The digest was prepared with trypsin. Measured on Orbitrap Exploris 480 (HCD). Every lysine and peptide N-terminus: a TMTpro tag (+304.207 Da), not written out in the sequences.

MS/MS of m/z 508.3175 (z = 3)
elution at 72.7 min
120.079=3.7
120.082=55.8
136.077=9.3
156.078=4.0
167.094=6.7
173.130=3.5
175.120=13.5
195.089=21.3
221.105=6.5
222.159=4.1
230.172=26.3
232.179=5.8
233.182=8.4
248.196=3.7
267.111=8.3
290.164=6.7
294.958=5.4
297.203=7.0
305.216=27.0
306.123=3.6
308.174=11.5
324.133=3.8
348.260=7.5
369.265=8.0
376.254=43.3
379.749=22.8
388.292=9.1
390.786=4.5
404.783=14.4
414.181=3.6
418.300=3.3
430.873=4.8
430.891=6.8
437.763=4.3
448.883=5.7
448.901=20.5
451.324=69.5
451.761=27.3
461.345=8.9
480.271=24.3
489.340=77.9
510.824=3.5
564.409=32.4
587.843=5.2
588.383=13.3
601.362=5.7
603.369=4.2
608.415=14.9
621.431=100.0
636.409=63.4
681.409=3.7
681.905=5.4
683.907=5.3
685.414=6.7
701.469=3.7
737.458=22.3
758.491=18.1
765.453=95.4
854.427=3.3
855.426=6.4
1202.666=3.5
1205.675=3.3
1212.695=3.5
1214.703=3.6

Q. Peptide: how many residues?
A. Residue count: 8.

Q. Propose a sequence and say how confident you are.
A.
1) ALFEHGLK (very strong)

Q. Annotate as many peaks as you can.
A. 621.431 [y(3)], 765.453 [b(4)], 489.340 [b(2)], 451.324 [y(1)], 636.409 [b(3)], 120.082 [immonium F], 376.254 [b(1)], 564.409 [y(2)], 451.761 [b(5)^2], 305.216 [whole tag], 480.271 [b(6)^2], 379.749 [y(4)^2], 737.458 [a(4)], 195.089 [int HG], 758.491 [y(4)], 608.415 [a(3)], 308.174 [int HGL], 461.345 [a(2)], 267.111 [int EH], 348.260 [a(1)], 167.094 [int HG-CO], 324.133 [int EHG], 414.181 [int FEH], 306.123 [int EHG-H2O]

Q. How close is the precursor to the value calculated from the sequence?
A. Against the calculated m/z of 508.3128, the error is +9.3 ppm.

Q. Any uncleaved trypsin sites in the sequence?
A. No missed cleavages.